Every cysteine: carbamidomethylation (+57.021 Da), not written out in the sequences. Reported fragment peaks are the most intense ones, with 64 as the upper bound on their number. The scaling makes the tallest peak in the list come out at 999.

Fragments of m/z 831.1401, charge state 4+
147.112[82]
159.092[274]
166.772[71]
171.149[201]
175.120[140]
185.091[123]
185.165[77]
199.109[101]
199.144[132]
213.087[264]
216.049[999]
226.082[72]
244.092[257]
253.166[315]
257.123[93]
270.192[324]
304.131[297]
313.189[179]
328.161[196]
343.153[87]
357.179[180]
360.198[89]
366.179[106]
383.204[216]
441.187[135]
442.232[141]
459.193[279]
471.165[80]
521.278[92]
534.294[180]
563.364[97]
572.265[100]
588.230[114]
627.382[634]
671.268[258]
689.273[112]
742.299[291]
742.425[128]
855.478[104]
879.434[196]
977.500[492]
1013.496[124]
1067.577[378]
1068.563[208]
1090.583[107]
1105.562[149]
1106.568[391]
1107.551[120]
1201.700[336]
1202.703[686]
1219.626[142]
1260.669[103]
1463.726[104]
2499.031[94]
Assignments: 175.120 y1 +R, 627.382 y5, 855.478 y7 +LD, 1067.577 y9 +PD, 534.294 y9^2+, 270.192 b2 +LR, 563.364 b5 +PPV, 1013.496 b9, 253.166 b2-NH3, 244.092 int. DAG
Rank 1: LRPPVYDDGPTGPDGEDAGDETPDLDPELLR [60%]; else another sequence or form [40%]
Another precursor seems to contribute: VVNEINIEDLCLTK (2+, m/z 830.44): 147.112 y1, 199.144 b2, 313.189 b3, 442.232 b4, 521.278 y4, 1105.562 y9

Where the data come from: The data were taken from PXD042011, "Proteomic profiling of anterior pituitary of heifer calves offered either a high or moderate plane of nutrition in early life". The sample originates from Bos taurus. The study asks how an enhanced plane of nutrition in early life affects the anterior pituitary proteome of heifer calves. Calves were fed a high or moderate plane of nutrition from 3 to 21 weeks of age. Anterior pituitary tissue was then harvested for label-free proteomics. Digestion protease: trypsin. Measured on Q Exactive HF (HCD).